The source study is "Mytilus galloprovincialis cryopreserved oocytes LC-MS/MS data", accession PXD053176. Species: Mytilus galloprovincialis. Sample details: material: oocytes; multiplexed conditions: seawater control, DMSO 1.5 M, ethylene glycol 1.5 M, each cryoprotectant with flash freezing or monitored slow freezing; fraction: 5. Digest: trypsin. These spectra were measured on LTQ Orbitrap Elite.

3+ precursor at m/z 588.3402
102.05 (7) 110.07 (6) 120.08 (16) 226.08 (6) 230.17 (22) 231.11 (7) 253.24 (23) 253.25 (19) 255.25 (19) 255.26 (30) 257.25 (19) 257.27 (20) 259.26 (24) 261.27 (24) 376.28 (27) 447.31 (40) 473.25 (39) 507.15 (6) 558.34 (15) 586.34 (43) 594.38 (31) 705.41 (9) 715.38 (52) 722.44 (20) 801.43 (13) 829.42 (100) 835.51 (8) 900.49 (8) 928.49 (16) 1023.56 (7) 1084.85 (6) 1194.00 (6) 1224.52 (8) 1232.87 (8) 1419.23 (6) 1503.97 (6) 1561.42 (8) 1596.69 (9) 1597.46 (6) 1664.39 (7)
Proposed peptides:
#1 [TMT6plex]-ENIENVIQFAK[TMT6plex] (0.99)
Calculated mass: 1762.0031 Da
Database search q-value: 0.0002
Protein's organism: Mytilus galloprovincialis
Neutral mass: 1761.999 Da
Stretches of unproven order: E1-N2
Peak annotations:
102.05 (7)[E immonium] 110.07 (6)[none] 120.08 (16)[F immonium] 226.08 (6)[none] 230.17 (22)[whole tag] 231.11 (7)[none] 253.24 (23)[none] 253.25 (19)[none] 255.25 (19)[none] 255.26 (30)[none] 257.25 (19)[none] 257.27 (20)[none] 259.26 (24)[none] 261.27 (24)[none] 376.28 (27)[y1] 447.31 (40)[y2] 473.25 (39)[b2] 507.15 (6)[none] 558.34 (15)[a3] 586.34 (43)[b3] 594.38 (31)[y3] 705.41 (9)[y4-NH3] 715.38 (52)[b4] 722.44 (20)[y4] 801.43 (13)[a5] 829.42 (100)[b5] 835.51 (8)[y5] 900.49 (8)[a6] 928.49 (16)[b6] 1023.56 (7)[b7-H2O] 1084.85 (6)[none] 1194.00 (6)[none] 1224.52 (8)[none] 1232.87 (8)[none] 1419.23 (6)[none] 1503.97 (6)[none] 1561.42 (8)[none] 1596.69 (9)[none] 1597.46 (6)[none] 1664.39 (7)[none]